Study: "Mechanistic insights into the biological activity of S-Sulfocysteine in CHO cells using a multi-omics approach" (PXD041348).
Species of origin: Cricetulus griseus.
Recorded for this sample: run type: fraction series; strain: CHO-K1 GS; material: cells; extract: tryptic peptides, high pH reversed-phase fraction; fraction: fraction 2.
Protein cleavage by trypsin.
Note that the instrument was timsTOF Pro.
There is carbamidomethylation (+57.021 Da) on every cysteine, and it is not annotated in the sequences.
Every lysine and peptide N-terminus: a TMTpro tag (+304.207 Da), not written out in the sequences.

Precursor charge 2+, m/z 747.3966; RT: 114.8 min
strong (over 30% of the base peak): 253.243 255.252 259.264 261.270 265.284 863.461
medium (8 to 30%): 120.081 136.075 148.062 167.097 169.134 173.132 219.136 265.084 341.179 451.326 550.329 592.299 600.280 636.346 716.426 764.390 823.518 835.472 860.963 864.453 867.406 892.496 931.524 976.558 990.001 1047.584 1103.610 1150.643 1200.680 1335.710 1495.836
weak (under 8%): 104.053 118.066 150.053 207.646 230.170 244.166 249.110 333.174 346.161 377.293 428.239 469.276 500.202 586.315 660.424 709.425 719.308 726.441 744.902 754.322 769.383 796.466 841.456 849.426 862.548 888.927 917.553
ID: LCGEVLATPTE
Confidence: highly likely
Alternative assignments: nothing close
Mods: only the fixed ones
Precursor mass error: +1.2 ppm
Intensity explained: 13%
Bonds covered: 7 of 10
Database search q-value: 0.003
Stretches of unproven order: L1-E4
Peak annotations: {"148.062": "y1", "249.110": "y2", "346.161": "y3", "550.329": "a2", "764.390": "b4", "835.472": "a5", "863.461": "b5", "976.558": "b6", "1047.584": "b7"}